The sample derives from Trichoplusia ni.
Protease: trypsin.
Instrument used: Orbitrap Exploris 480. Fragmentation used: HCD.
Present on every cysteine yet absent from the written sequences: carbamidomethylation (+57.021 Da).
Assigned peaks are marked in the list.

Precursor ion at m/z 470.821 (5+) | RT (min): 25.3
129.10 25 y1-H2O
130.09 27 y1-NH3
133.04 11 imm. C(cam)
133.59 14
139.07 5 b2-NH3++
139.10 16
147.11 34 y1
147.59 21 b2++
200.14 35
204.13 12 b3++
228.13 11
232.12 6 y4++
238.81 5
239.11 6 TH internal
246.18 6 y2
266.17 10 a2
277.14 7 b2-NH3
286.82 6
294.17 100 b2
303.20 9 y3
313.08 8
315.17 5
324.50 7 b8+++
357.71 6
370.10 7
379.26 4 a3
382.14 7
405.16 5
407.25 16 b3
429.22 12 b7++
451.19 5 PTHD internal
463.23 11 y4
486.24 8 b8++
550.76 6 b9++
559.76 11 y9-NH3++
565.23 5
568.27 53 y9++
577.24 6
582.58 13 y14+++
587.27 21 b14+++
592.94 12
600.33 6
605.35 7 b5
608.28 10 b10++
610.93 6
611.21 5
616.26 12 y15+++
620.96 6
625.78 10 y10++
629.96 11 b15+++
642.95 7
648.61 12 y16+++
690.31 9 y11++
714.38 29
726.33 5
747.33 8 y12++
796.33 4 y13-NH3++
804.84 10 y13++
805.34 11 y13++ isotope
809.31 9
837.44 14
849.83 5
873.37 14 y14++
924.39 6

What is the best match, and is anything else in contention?
RHLPTHDNEDVRCEQCGVK (prob. 99%)

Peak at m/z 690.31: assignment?
m/z 690.31 is labelled y11++, which refers to the last 11 residues (EDVRCEQCGVK), charge 2+.

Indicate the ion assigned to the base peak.
At m/z 294.17: b2, corresponding to the first 2 residues (RH), charge 1+.